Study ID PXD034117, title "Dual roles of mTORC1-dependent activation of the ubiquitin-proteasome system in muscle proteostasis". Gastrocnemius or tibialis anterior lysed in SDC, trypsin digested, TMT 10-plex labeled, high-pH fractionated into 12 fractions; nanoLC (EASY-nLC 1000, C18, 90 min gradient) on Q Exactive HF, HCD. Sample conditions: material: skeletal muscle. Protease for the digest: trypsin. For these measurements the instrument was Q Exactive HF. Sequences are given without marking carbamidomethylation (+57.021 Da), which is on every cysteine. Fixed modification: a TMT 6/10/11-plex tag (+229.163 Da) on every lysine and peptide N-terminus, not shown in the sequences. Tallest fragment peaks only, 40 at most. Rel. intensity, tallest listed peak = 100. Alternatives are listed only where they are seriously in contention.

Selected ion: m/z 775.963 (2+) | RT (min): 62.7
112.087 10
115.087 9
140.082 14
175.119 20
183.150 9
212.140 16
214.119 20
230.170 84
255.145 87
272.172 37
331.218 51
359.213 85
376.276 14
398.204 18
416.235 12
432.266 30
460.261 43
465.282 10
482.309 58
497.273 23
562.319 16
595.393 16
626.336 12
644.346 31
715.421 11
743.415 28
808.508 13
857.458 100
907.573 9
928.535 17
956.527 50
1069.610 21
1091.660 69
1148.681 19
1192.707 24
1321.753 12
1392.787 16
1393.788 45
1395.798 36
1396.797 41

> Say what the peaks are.
  175.119 y1
  272.172 y2
  482.309 y4
  595.393 y5
  808.508 y7
  907.573 y8
  1091.660 y10
  1192.707 y11
  359.213 b1
  460.261 b2
  644.346 b4
  743.415 b5
  857.458 b6
  956.527 b7
  1069.610 b8
  255.145 y2-NH3
  465.282 y4-NH3
  626.336 b4-H2O
  331.218 a1
  432.266 a2
  715.421 a5
  928.535 a7
  214.119 int. VN
  398.204 int. PSVN
  497.273 int. PSVNV
  112.087 imm. R-NH3
  230.170 tag ion

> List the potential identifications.
ETPSVNVIPLPR
Chance of being right: 99%
Next best: none

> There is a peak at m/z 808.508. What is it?
The peak at m/z 808.508 is the ion y7, which here means the last 7 residues (NVIPLPR), charge 1+.